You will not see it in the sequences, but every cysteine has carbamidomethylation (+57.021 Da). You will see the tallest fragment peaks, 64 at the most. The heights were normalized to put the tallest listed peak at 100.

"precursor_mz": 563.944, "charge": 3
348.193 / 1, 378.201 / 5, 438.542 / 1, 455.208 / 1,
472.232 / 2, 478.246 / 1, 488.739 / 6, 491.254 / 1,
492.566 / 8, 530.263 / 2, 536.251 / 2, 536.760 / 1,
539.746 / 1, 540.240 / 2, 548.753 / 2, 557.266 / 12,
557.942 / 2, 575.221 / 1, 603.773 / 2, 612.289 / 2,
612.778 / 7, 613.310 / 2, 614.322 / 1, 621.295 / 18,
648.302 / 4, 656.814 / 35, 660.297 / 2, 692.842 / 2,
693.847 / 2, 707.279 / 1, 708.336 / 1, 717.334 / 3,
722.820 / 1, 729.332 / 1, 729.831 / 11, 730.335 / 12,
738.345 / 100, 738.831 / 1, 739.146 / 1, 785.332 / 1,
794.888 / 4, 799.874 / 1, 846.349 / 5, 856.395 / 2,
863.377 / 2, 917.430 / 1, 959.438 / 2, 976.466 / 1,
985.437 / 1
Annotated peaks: 348.193 internal-IYA; 378.201 b3; 488.739 y7^2; 491.254 y3; 492.566 y11^3; 530.263 y12^3; 548.753 y8-NH3^2; 557.266 y8^2; 557.942 precursor-H2O^3; 575.221 internal-EECR; 612.289 y9-H2O^2; 612.778 y9-NH3^2; 621.295 y9^2; 648.302 y10-NH3^2; 656.814 y10^2; 729.831 y11-NH3^2; 730.335 y11-NH3^2 13C; 738.345 y11^2; 794.888 y12^2; 846.349 y6-NH3; 863.377 y6; 959.438 y7-NH3; 976.466 y7
Assignment: TIYAQHLNEECRR (prob. 0.99)
Theoretical neutral mass: 1688.8053 Da | Order not fixed by the main ion series: N8-E10, C11-R13

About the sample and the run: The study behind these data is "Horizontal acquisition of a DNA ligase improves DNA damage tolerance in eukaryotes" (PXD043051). Organism of origin: Adineta vaga. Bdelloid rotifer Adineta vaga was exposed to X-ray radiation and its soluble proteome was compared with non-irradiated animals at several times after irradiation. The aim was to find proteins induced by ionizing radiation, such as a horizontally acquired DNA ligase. Recorded for this sample: material: whole animal soluble protein extract. The sample was digested using trypsin. Instrument used: timsTOF Pro.